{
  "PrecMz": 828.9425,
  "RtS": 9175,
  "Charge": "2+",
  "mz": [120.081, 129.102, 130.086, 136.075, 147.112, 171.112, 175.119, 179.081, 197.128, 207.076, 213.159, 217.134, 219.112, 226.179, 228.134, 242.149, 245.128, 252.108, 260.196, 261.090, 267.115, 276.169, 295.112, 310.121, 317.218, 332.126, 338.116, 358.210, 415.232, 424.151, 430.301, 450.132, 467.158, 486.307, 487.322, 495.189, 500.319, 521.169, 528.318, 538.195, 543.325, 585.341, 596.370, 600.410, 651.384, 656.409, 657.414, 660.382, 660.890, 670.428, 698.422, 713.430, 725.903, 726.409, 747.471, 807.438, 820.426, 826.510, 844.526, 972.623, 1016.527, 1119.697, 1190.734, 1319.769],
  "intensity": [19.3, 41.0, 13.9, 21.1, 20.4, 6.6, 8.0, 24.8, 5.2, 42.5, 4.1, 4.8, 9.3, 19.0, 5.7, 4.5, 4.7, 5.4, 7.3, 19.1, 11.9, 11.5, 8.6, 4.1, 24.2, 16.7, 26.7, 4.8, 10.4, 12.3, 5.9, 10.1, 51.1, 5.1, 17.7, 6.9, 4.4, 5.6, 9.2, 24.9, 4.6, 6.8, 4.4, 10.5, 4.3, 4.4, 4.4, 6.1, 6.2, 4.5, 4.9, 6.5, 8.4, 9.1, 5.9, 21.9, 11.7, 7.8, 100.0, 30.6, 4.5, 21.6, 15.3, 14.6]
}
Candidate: [Carbamyl]-YMEAFKPFLGIGLK
Confidence: 99%
Mods: carbamylation on the N-terminus; Formula: C80H121N17O19S; Calculated monoisotopic mass: 1655.8745 Da; Precursor mass error: -2.5 ppm; Share of listed intensity explained: 80%; Cleavages seen: 13 of 13; Protein's organism: Homo sapiens; Precursor neutral mass: 1655.870 Da
Peak labels: 120.081 = immonium F, 129.102 = y1-H2O, 130.086 = y1-NH3, 136.075 = immonium Y, 147.112 = y1, 171.112 = internal LG, 179.081 = a1, 207.076 = b1, 217.134 = internal PF-CO, 219.112 = internal AF, 228.134 = internal GIG, 245.128 = internal PF, 260.196 = y2, 261.090 = internal ME, 276.169 = internal FK, 310.121 = a2, 317.218 = y3, 332.126 = internal MEA, 338.116 = b2, 358.210 = internal PFL, 415.232 = internal PFLG, 430.301 = y4, 467.158 = b3, 486.307 = internal KPFL, 487.322 = y5, 528.318 = internal PFLGI, 538.195 = b4, 585.341 = internal PFLGIG, 600.410 = y6, 651.384 = y12-H2O 2+, 660.382 = y12 2+, 660.890 = y12 2+ iso1, 725.903 = y13 2+, 726.409 = y13 2+ iso1, 747.471 = y7, 820.426 = p-NH3 2+, 844.526 = y8, 972.623 = y9, 1119.697 = y10, 1190.734 = y11, 1319.769 = y12

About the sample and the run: Taxon: Homo sapiens. enzyme=trypsin. Fragmented by HCD.